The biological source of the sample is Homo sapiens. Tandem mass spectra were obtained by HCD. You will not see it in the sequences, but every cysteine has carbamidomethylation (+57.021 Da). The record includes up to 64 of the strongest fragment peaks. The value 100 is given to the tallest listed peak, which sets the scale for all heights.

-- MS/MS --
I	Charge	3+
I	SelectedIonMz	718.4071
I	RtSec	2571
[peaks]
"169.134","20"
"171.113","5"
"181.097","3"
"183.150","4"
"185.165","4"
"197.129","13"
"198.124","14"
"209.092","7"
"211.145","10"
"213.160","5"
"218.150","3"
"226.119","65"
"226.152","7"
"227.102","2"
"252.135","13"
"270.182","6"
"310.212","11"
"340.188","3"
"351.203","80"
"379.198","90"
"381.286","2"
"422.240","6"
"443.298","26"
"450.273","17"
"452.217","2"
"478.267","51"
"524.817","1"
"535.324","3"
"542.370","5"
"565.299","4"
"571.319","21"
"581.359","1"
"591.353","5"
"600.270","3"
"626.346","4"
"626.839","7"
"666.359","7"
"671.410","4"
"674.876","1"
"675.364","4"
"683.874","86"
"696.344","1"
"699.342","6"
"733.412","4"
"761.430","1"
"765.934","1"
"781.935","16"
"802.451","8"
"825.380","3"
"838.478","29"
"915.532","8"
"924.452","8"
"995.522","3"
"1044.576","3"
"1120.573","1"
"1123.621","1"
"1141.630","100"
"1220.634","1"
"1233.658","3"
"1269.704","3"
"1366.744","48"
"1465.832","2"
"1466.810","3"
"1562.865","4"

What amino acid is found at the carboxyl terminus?
Lysine (K)

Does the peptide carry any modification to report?
Yes, this peptide has cyclisation to pyroglutamate on the N-terminus.

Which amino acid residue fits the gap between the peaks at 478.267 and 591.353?
Taking the difference yields 113.086, in agreement with leucine or isoleucine (L/I), residue mass 113.084.

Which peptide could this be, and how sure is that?
(pyro)-QPAVVLPVPQPEIMEVPKAK (prob. 99%)

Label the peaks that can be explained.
{"169.134": "internal PV-CO", "171.113": "internal AV", "181.097": "a2", "183.150": "internal LP-CO", "185.165": "internal VL-CO", "197.129": "internal PV", "198.124": "internal PQ-CO", "209.092": "b2", "211.145": "internal LP", "213.160": "internal VL", "218.150": "y2", "226.119": "internal PQ", "227.102": "internal PE", "252.135": "a3", "270.182": "internal AVV", "310.212": "internal VLP", "340.188": "internal PEI", "351.203": "a4", "379.198": "b4", "422.240": "internal PVPQ", "443.298": "y4", "450.273": "a5", "452.217": "internal PQPE", "478.267": "b5", "542.370": "y5", "565.299": "internal PQPEI", "571.319": "y10 2+", "591.353": "b6", "600.270": "internal PEIME", "626.346": "y11-H2O 2+", "626.839": "y11-NH3 2+", "671.410": "y6", "674.876": "y12-H2O 2+", "675.364": "y12-NH3 2+", "683.874": "y12 2+", "696.344": "internal PQPEIM", "699.342": "internal PEIMEV", "733.412": "y13 2+", "781.935": "y14 2+", "802.451": "y7", "838.478": "y15 2+", "915.532": "y8", "1044.576": "y9", "1123.621": "y10-H2O", "1141.630": "y10", "1366.744": "y12", "1562.865": "y14"}

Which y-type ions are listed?
y2, y4, y5, y6, y7, y8, y9, y10, y12, y13, y14 and y15.

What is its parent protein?
Beta-casein (CSN2, P05814), residues 86 to 105.